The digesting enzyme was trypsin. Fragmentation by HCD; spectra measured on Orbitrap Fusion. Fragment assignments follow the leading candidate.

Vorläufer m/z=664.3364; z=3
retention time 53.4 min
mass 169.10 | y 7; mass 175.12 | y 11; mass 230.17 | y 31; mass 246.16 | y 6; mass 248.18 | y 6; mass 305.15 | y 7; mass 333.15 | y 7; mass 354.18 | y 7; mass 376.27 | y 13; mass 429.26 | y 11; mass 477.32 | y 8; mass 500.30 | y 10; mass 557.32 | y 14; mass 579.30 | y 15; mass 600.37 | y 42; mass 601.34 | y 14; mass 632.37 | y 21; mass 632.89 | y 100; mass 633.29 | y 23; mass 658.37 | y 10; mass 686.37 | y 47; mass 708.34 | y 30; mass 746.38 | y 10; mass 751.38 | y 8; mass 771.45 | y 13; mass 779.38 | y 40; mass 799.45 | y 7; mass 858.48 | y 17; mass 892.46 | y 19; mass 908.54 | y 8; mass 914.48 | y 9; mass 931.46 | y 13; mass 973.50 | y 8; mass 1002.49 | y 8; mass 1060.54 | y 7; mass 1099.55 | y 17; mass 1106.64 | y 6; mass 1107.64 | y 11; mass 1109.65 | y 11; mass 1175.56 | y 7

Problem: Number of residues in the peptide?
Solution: It has 17 residues.

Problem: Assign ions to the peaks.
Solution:
* 175.12 = y1
* 633.29 = y6
* 746.38 = y7
* 931.46 = y9
* 1002.49 = y10
* 1099.55 = y11
* 579.30 = b3
* 708.34 = b4
* 779.38 = b5
* 892.46 = b6
* 751.38 = a5
* 354.18 = int. PAGQ
* 230.17 = whole tag

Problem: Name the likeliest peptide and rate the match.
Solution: (tmt)-YADEALPAGQLGAESNR, almost certain, 99%